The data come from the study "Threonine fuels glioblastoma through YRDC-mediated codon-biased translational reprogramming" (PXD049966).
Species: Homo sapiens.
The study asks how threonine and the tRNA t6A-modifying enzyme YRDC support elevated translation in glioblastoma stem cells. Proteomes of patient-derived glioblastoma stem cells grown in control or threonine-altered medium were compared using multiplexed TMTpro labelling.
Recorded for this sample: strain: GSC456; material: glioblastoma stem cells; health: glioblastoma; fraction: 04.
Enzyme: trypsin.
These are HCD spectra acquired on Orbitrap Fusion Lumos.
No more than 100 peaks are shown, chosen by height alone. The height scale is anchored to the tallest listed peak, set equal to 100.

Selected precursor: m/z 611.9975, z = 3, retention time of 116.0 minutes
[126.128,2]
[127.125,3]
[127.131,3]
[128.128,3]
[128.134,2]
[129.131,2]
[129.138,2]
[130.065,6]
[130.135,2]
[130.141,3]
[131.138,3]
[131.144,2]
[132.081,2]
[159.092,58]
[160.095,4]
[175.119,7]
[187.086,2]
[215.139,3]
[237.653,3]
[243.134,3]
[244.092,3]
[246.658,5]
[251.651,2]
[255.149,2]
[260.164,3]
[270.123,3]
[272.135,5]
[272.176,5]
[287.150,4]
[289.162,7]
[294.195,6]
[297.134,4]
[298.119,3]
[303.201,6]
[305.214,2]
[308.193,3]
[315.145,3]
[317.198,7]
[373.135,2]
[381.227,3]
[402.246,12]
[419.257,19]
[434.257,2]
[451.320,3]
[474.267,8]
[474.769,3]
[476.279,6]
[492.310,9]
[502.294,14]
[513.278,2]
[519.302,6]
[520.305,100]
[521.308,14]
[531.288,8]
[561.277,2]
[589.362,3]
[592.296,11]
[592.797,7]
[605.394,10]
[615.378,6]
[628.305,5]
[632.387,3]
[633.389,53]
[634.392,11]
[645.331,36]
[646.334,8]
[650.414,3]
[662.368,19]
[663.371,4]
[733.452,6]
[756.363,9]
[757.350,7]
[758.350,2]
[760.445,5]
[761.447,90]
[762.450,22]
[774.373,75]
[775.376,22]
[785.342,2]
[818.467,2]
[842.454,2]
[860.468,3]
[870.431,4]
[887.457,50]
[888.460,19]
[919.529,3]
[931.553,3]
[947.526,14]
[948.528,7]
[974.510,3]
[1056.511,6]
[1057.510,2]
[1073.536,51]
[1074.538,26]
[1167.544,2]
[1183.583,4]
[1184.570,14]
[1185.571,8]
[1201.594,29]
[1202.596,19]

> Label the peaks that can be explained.
175.12: y1 +R, 289.16: y2 +N, 402.25: y3 +L, 531.29: y4 +E, 645.33: y5 +N, 774.37: y6 +E, 887.46: y7 +L, 1073.54: y8 +W, 1201.59: y9 +Q, 419.26: b1 +[TMTpro]-N, 520.31: b2 +T, 633.39: b3 +I, 761.45: b4 +Q, 947.53: b5 +W, 272.14: y2-17, 513.28: y4-18, 628.31: y5-17, 756.36: y6-18, 757.35: y6-17, 870.43: y7-17, 1056.51: y8-17, 1183.58: y9-18, 1184.57: y9-17, 592.30: y9-18(2+), 502.29: b2-18, 615.38: b3-18, 492.31: a2, 605.39: a3, 733.45: a4, 919.53: a5, 215.14: internal TI, 243.13: internal LE, 244.09: internal EN, 287.15: internal QW-28, 315.15: internal QW, 373.14: internal ENE, 159.09: imm(W), 305.21: tag ion, 126.13: reporter, 127.13: reporter, 127.13: reporter, 128.13: reporter, 128.13: reporter, 129.13: reporter, 129.14: reporter, 130.14: reporter, 130.14: reporter, 131.14: reporter, 131.14: reporter, 160.10: imm(W) M+1, 521.31: b2 M+1, 592.80: y9-18(2+) M+1, 634.39: b3 M+1, 646.33: y5 M+1, 758.35: y6-17 M+1, 762.45: b4 M+1, 775.38: y6 M+1, 888.46: y7 M+1, 948.53: b5 M+1, 1057.51: y8-17 M+1, 1074.54: y8 M+1, 1185.57: y9-17 M+1, 1202.60: y9 M+1

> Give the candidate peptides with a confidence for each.
[TMTpro]-NTIQWLENELNR
Confidence in the match: almost certain, 99%
Alternatives: none found

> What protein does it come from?
Kinesin-1 heavy chain (KIF5B, P33176), residues 356 to 367.